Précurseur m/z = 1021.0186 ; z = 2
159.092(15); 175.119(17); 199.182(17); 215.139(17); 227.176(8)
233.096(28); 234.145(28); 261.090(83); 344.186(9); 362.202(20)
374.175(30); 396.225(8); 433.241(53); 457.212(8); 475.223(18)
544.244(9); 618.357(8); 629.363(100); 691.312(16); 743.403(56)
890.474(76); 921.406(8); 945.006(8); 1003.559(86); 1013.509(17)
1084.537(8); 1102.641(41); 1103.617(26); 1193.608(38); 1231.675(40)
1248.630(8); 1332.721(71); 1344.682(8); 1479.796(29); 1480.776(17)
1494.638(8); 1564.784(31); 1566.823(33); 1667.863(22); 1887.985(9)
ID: MELTSFSE[Methyl]VLFNPVAQSK 0.70; else something else 0.30
Neutral mass: 2040.023 Da
Ion assignments: internal LT 215.139, a2+ 233.096, y2+ 234.145, b2+ 261.090, y3+ 362.202, b3+ 374.175, internal PVAQ 396.225, y4+ 433.241, b4-H2O+ 457.212, b4+ 475.223, b5-H2O+ 544.244, y6+ 629.363, b6-H2O+ 691.312, y7+ 743.403, y8+ 890.474, b8-H2O+ 921.406, y9+ 1003.559, y10+ 1102.641, y12+ 1332.721, y13+ 1479.796, y14+ 1566.823, y15+ 1667.863

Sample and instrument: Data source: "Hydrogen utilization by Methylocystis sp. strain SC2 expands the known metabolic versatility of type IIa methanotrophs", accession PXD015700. Sample: Methylocystis hydrogenophila. The proteins had been digested by trypsin. MS instrument: Q Exactive.